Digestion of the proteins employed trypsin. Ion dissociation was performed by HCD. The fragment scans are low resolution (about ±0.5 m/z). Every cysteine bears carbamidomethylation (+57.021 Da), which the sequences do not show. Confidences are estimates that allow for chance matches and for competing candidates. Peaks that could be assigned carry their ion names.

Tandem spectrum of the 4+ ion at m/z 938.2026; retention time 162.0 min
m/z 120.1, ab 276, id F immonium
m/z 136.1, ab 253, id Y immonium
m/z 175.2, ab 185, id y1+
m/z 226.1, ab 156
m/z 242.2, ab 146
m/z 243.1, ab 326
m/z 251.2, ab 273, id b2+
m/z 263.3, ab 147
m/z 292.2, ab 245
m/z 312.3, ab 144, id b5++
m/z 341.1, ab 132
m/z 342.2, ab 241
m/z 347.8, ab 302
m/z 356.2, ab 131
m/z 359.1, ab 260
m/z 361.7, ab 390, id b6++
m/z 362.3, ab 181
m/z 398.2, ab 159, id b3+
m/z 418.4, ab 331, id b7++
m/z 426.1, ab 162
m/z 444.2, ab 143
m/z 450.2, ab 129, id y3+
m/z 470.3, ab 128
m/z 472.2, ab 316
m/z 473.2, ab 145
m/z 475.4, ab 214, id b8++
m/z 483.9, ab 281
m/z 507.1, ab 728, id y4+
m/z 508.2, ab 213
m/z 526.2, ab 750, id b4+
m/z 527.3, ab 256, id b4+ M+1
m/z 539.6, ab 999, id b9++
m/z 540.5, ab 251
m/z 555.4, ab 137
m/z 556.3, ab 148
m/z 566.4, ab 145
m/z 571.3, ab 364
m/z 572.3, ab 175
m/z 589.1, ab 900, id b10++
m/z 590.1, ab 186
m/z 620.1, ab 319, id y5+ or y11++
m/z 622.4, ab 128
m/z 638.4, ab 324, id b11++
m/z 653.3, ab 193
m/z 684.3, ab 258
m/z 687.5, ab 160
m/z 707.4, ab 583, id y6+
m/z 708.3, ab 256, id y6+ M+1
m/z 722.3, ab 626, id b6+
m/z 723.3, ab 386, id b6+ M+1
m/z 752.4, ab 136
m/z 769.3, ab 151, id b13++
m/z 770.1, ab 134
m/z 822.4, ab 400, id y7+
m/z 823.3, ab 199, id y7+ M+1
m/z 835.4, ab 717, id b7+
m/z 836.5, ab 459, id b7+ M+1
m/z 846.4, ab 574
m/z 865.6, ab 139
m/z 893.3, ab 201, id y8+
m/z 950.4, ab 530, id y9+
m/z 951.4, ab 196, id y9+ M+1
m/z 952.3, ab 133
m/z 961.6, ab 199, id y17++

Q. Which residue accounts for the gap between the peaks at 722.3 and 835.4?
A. The spacing comes out at 113.1. That corresponds to leucine or isoleucine (L/I), residue mass 113.1.

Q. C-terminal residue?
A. R, that is, arginine.

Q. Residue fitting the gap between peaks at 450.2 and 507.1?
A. Difference 56.9, in line with glycine (G) (residue mass 57.0).

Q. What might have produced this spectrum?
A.
#1 HLFQPVINQVVDFYQPTCIVLQCGADSLGCDR [confident]

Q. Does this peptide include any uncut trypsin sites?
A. No.

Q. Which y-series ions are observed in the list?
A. y1, y3, y4, y6, y7, y8, y9 and y17.

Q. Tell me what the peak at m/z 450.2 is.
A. The ion observed at m/z 450.2 is y3+. It represents the last 3 residues (CDR), charge 1+.